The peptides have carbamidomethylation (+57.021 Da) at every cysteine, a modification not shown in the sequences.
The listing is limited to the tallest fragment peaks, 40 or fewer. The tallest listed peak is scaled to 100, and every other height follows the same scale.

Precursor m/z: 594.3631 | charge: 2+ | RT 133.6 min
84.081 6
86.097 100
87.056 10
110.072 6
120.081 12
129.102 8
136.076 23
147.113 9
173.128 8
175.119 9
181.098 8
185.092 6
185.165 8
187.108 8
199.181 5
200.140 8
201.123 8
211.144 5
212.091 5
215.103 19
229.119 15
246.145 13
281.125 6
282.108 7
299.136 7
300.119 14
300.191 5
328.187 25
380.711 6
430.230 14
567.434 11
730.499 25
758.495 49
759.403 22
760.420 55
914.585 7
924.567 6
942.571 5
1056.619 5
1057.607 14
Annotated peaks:
246.145  y2 +NI
430.230  y4 +PS
758.495  b6
942.571  b8 +PS
1056.619  b9 +N
229.119  y2-NH3
1057.607  y9-NH3
924.567  b8-H2O
730.499  a6
914.585  a8
185.092  internal PS
281.125  internal PSN-H2O
299.136  internal PSN
86.097  immonium L/I
87.056  immonium N
136.076  immonium Y
Possible sequences:
1) IRVLLYPSNI (probable, 90%)
Intensity explained: 53%
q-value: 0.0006
Species: Caenorhabditis elegans

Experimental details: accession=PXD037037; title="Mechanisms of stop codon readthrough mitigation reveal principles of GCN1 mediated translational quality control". Organisms in this study: Caenorhabditis elegans and Homo sapiens. Peptides were generated by digestion with trypsin. Note that the data were acquired on Q Exactive HF with HCD fragmentation.